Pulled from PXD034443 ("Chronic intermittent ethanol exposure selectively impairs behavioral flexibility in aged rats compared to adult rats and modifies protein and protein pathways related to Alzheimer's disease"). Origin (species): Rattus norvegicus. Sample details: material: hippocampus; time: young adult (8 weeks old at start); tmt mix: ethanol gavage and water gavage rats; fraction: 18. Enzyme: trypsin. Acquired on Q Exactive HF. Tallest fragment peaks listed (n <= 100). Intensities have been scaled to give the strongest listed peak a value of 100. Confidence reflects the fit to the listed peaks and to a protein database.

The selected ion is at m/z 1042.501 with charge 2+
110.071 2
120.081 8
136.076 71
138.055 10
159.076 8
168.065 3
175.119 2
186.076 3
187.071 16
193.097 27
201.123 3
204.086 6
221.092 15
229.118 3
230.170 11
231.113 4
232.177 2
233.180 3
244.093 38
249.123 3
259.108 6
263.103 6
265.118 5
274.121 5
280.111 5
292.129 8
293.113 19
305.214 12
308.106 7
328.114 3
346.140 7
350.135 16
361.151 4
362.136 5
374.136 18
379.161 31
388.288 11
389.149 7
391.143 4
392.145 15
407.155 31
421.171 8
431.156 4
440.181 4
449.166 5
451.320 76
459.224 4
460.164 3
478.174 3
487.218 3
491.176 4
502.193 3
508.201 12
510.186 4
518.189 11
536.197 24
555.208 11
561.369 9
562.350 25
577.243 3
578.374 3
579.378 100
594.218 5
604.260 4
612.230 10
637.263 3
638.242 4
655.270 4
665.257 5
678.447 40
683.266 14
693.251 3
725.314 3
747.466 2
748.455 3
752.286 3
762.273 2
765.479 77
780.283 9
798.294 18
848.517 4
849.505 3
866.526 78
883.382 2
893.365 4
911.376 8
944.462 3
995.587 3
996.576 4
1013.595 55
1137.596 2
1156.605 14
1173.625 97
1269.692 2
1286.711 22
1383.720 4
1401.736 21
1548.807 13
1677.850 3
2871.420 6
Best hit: DAGYEFDIC[Carbamidomethyl]FTSVQK[TMTpro], probability 0.99
Mods: carbamidomethylation on C9 and a TMTpro tag on K15 | Intensity explained: 87% | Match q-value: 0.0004 | From protein: Phosphoglycerate mutase 1 (Pgam1, P25113) | Organism: Rattus norvegicus
What each peak is: 120.081 imm. F | 136.076 imm. Y | 159.076 a2+ | 187.071 b2+ | 193.097 int. GY-CO | 201.123 int. DI-CO | 221.092 int. GY | 229.118 int. DI | 231.113 int. FT-H2O | 244.093 b3+ | 249.123 int. FT | 263.103 int. FD | 265.118 int. YE-CO | 274.121 int. IC[Carbamidomethyl] | 280.111 int. C[Carbamidomethyl]F-CO | 292.129 int. AGY | 293.113 int. YE | 305.214 cleaved tag | 308.106 int. C[Carbamidomethyl]F | 350.135 int. GYE | 374.136 int. EFD-H2O | 379.161 a4+ | 389.149 b4-H2O+ | 392.145 int. EFD | 407.155 b4+ | 421.171 int. AGYE | 440.181 int. YEF | 451.320 y1+ | 508.201 a5+ | 518.189 b5-H2O+ | 536.197 b5+ | 555.208 int. YEFD | 561.369 y2-H2O+ | 562.350 y2-NH3+ | 579.378 y2+ | 655.270 a6+ | 665.257 b6-H2O+ | 678.447 y3+ | 683.266 b6+ | 747.466 y4-H2O+ | 748.455 y4-NH3+ | 765.479 y4+ | 780.283 b7-H2O+ | 798.294 b7+ | 848.517 y5-H2O+ | 849.505 y5-NH3+ | 866.526 y5+ | 883.382 a8+ | 893.365 b8-H2O+ | 911.376 b8+ | 995.587 y6-H2O+ | 996.576 y6-NH3+ | 1013.595 y6+ | 1156.605 y7-NH3+ | 1173.625 y7+ | 1269.692 y8-NH3+ | 1286.711 y8+ | 1383.720 y9-H2O+ | 1401.736 y9+ | 1548.807 y10+ | 1677.850 y11+